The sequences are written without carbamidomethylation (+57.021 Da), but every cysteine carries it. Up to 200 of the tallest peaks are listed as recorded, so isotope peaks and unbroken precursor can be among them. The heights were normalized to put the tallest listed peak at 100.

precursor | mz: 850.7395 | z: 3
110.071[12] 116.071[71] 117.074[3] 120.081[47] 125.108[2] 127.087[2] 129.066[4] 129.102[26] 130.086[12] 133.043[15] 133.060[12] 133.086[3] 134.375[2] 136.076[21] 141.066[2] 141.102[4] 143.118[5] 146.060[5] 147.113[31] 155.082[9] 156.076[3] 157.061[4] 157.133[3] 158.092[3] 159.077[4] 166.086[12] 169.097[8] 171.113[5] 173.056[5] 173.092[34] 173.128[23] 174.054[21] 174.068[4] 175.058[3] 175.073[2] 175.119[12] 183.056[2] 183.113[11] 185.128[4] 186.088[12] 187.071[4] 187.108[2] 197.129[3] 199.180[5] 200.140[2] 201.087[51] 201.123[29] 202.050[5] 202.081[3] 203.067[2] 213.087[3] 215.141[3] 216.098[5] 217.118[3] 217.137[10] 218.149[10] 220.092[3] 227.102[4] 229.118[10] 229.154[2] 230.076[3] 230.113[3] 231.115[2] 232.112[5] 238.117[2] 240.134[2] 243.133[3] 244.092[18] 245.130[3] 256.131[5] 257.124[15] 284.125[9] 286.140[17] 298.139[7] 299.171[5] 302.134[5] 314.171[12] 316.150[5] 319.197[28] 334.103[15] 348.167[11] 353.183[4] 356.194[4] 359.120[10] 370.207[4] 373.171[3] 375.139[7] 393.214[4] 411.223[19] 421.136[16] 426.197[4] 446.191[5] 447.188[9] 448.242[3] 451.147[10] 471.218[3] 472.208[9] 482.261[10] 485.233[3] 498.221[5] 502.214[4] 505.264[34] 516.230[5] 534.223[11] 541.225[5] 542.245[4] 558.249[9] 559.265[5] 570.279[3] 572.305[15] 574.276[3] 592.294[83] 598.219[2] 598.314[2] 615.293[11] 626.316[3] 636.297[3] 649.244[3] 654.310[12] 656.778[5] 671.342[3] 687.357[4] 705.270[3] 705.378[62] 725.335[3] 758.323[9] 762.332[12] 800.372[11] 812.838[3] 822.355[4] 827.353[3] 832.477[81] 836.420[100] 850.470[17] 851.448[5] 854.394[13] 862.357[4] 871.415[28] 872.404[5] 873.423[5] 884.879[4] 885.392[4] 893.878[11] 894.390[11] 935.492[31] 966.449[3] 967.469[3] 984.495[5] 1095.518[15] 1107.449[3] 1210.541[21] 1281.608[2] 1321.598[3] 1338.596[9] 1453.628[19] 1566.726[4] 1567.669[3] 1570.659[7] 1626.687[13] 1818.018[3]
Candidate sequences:
* AEISDVANAILDGADCVMLSGETAK, probability 99%
Molecular formula: C105H176N28O41S2 | Monoisotopic mass: 2549.1989 Da | Matched intensity: 53% | Bond coverage: 20 of 24
Peak assignments: {"836.420": "y8", "592.294": "y6", "705.378": "y7", "201.087": "b2", "505.264": "y5", "173.092": "a2", "935.492": "y9", "147.113": "y1", "201.123": "y2-NH3", "871.415": "b9", "319.197": "y3", "129.102": "y1-H2O", "1210.541": "y11", "1453.628": "y14", "244.092": "int DGA", "286.140": "int DVA", "133.043": "C(cam) immonium", "257.124": "int ANA", "1095.518": "y10", "854.394": "b9-NH3", "314.171": "b3", "186.088": "int AN", "130.086": "y1-NH3", "615.293": "b6", "800.372": "b8", "359.120": "int DGAD", "229.118": "int LD", "218.149": "y2", "217.137": "int ML-CO", "284.125": "int SDV-H2O", "1338.596": "y13", "298.139": "int ISD-H2O", "984.495": "b10", "173.056": "int DG", "171.113": "int VA", "498.221": "b5-H2O", "299.171": "int NAI", "516.230": "b5", "143.118": "int VA-CO", "302.134": "int SDV", "316.150": "int ISD", "129.066": "int GA", "1566.726": "y15", "370.207": "int ANAI", "187.071": "int AD", "356.194": "int VANA", "185.128": "int AI", "159.077": "int AD-CO", "574.276": "y6-H2O", "373.171": "int SDVA", "967.469": "b10-NH3", "245.130": "int ML", "448.242": "y4", "158.092": "int AN-CO", "243.133": "int EI", "215.141": "int EI-CO", "157.133": "int AI-CO", "200.140": "y2-H2O", "175.073": "int SD-CO", "231.115": "int VM", "203.067": "int SD"}

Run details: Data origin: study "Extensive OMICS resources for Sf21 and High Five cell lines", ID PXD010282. Organisms in this study: Spodoptera frugiperda and Trichoplusia ni. Experimental condition: strain: Sf21; material: cells; extract: tryptic peptides, high pH reversed-phase prefractionated; method: MaxQuant Andromeda peak list, HCD FTMS. Digestion: trypsin. Fragment m/z values are singly charged equivalents where a charge could be assigned, and as recorded otherwise.